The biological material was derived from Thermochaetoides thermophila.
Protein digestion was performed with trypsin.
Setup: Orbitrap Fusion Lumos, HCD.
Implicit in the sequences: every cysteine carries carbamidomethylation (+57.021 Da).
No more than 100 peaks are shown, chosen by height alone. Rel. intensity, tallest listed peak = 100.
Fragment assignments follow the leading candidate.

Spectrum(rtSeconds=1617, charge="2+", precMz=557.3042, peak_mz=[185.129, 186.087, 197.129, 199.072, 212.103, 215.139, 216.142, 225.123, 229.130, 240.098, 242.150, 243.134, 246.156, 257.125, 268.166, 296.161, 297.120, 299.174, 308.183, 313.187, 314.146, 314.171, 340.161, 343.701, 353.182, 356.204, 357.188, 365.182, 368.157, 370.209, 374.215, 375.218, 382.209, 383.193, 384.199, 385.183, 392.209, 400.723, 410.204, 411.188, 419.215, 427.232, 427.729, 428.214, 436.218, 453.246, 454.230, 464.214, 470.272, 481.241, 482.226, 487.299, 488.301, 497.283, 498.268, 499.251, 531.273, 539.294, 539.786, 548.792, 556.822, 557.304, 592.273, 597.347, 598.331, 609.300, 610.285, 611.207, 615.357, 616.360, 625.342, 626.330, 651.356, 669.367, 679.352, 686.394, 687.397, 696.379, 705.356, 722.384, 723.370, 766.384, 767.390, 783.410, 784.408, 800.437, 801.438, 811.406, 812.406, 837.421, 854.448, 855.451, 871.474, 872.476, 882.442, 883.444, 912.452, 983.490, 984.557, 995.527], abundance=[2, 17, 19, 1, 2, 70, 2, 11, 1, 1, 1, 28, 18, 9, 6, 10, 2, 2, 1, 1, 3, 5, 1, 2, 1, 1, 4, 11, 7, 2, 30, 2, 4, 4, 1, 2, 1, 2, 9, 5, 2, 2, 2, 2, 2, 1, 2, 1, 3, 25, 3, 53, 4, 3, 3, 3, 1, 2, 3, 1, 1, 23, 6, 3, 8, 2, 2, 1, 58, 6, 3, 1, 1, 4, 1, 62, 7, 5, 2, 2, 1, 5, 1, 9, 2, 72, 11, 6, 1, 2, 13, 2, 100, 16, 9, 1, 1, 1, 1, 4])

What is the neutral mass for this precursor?
1112.594 Da, i.e. (m/z − 1.00728) × 2.

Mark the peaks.
ion	m/z
y2	246.156
y3	374.215
y4	487.299
y5	615.357
y5(2+)	308.183
y6	686.394
y6(2+)	343.701
y7	800.437
y7(2+)	400.723
y8	871.474
y9	984.557
b2	243.134
b3	314.171
b4	428.214
b5	499.251
y2-NH3	229.130
y3-H2O	356.204
y3-NH3	357.188
y4-NH3	470.272
y5-NH3	598.331
y6-NH3	669.367
y7-NH3	783.410
y7-NH3(2+)	392.209
y8-NH3	854.448
y8-NH3(2+)	427.729
b2-H2O	225.123
b3-H2O	296.161
b4-H2O	410.204
b4-NH3	411.188
b5-H2O	481.241
b5-NH3	482.226
b6-H2O	609.300
b6-NH3	610.285
b7-H2O	722.384
b7-NH3	723.370
a2	215.139
parent-NH3(2+)	548.792
parent(2+)	557.304
int(LA)	185.129
int(AN)	186.087
int(QL)	242.150
int(ANA)	257.125
int(LAN)	299.174
int(AQL)	313.187
int(NAQ)	314.146
int(QLQ)	370.209
int(ANAQ)	385.183
int(NAQL)	427.232
a2 M+1	216.142
y3 M+1	375.218
y4 M+1	488.301
y5 M+1	616.360
y6 M+1	687.397
y7-NH3 M+1	784.408
y7 M+1	801.438
y8-NH3 M+1	855.451
y8 M+1	872.476

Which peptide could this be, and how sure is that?
ELANAQLQAR
Confidence: firm

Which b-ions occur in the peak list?
b2, b3, b4 and b5.

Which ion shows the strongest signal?
m/z 871.474 is y8: the last 8 residues (ANAQLQAR), charge 1+.